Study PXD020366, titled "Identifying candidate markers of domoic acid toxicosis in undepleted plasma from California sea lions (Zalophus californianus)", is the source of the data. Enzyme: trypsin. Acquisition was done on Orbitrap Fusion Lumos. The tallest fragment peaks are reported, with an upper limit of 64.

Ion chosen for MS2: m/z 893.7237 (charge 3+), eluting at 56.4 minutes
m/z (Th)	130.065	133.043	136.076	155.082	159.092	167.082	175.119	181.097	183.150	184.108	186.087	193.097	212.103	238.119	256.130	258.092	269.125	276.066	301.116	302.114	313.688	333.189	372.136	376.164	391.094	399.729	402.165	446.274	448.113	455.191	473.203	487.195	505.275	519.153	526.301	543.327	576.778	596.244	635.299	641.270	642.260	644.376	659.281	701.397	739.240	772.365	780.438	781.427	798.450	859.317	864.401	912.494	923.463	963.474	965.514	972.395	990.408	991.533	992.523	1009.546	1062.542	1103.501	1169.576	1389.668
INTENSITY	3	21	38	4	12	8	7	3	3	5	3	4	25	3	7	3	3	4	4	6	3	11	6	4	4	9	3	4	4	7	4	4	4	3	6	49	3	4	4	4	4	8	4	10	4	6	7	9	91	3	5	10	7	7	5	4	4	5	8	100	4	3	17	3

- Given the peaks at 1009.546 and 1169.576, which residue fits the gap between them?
  The match is cysteine (C) with carbamidomethylation: gap 160.030, residue mass 160.031.

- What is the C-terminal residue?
  Arginine, symbol R.

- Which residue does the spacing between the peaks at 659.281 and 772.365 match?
  gap=113.084; residue=leucine or isoleucine (L/I); residue mass=113.084

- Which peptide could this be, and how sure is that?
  {"WDGQTAIC[Carbamidomethyl]DDGAGYC[Carbamidomethyl]PNPGTPIGTR": 0.99}

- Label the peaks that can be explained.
  - 1009.546: y10
- 798.450: y8
- 543.327: y5
- 136.076: Y immonium
- 212.103: PN internal
- 133.043: C(cam) immonium
- 1169.576: y11
- 159.092: W immonium
- 333.189: y3
- 701.397: y7
- 912.494: y9
- 781.427: y8-NH3
- 399.729: y8^2+
- 992.523: y10-NH3
- 644.376: y6
- 175.119: y1
- 780.438: y8-H2O
- 256.130: PGT internal
- 526.301: y5-NH3
- 372.136: C[Carbamidomethyl]PN internal
- 302.114: b2
- 772.365: b7
- 991.533: y10-H2O
- 184.108: PN-CO internal
- 641.270: b6-H2O
- 276.066: C[Carbamidomethyl]D internal
- 448.113: C[Carbamidomethyl]DDG internal
- 487.195: b4
- 391.094: C[Carbamidomethyl]DD internal
- 505.275: y10^2+
- 642.260: b6-NH3
- 301.116: DGQ internal
- 659.281: b6
- 155.082: PG internal
- 446.274: y4
- 313.688: y6-H2O^2+
- 1389.668: y13
- 186.087: GQ internal
- 238.119: PGT-H2O internal
- 402.165: DGQT internal
- 258.092: C[Carbamidomethyl]P internal
- 269.125: NPG internal
- 576.778: y11-NH3^2+

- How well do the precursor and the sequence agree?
  Error in ppm: +0.1 (calculated m/z 893.7236).

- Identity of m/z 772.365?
  m/z: 772.365 | Ion: b7 | Description: the first 7 residues (WDGQTAI), charge 1+

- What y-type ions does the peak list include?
  y1, y3, y4, y5, y6, y7, y8, y9, y10, y11 and y13.